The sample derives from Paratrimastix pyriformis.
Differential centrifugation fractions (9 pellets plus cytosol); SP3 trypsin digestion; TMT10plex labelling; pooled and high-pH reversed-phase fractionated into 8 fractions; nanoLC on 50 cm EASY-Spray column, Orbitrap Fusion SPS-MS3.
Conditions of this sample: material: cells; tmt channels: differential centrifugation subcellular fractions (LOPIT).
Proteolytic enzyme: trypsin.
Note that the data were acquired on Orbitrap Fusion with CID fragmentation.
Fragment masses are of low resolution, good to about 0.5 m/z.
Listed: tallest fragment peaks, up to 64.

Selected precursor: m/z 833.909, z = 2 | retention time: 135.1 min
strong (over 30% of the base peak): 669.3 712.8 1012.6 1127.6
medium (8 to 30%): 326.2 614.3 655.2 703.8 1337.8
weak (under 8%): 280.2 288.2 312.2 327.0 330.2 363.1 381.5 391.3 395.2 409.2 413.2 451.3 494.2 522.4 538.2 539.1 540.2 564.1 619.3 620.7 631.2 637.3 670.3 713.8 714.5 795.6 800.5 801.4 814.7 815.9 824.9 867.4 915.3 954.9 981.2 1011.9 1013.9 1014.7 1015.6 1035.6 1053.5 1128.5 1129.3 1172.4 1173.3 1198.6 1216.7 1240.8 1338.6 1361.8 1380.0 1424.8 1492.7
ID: ELSPLDPDWYYIR
ID confidence: 99%
Modifications: none
Calculated mass: 1665.8039 Da
Intensity explained: 82%
Cleavages seen: 9 of 12
Organism: Paratrimastix pyriformis
Marked peaks: 312.2 -> b3-H2O, 330.2 -> b3, 409.2 -> b4-H2O, 451.3 -> y3, 522.4 -> b5-H2O, 540.2 -> b5, 614.3 -> y4, 637.3 -> b6-H2O, 655.2 -> b6, 669.3 -> y10++, 703.8 -> y11-H2O++, 712.8 -> y11++, 800.5 -> y5, 801.4 -> y5 iso1, 824.9 -> parent-H2O++, 1012.6 -> y7, 1035.6 -> b9-H2O, 1053.5 -> b9, 1127.6 -> y8, 1128.5 -> y8 iso1, 1216.7 -> b10, 1240.8 -> y9, 1337.8 -> y10, 1338.6 -> y10 iso1, 1424.8 -> y11, 1492.7 -> b12